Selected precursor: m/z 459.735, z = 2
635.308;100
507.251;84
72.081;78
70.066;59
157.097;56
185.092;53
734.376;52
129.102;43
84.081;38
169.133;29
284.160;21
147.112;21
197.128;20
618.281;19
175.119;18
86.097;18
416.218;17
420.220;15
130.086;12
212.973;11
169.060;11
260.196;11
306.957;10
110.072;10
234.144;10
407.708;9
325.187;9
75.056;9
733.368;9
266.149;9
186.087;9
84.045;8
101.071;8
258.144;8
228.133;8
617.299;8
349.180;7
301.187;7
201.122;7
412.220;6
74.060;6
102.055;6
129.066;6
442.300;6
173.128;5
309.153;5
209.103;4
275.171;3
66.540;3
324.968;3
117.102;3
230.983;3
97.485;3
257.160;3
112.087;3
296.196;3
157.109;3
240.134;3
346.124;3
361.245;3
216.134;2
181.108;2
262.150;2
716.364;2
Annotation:
70.066: immonium P
72.081: immonium V
84.045: immonium Q-NH3
101.071: immonium Q
112.087: immonium R-NH3
157.097: a2
157.109: y1-H2O
169.133: int PV-CO
175.119: y1
185.092: b2
197.128: int PV
228.133: int VQ
262.150: y2
266.149: b3-H2O
284.160: b3
309.153: y6-H2O++
325.187: int PVQ
349.180: y3
407.708: y8-NH3++
412.220: b4
416.218: y8++
420.220: y4
507.251: y5
617.299: y6-H2O
618.281: y6-NH3
635.308: y6
716.364: y7-H2O
734.376: y7
Assignment: SPVQSASSR (confident, 99%)
Modified residues: none
Calculated monoisotopic mass: 917.4567 Da
Share of listed intensity explained: 69%
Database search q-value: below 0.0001

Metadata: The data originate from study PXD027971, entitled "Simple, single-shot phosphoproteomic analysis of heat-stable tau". Organisms in this study: Macaca mulatta and Rattus norvegicus. Conditions of this sample: material: dorsolateral prefrontal cortex; time: 25.3 years of age; age group: aged; extract: heat-stable fraction, total lysate (unenriched). The protease here was trypsin. For these measurements the instrument was Q Exactive.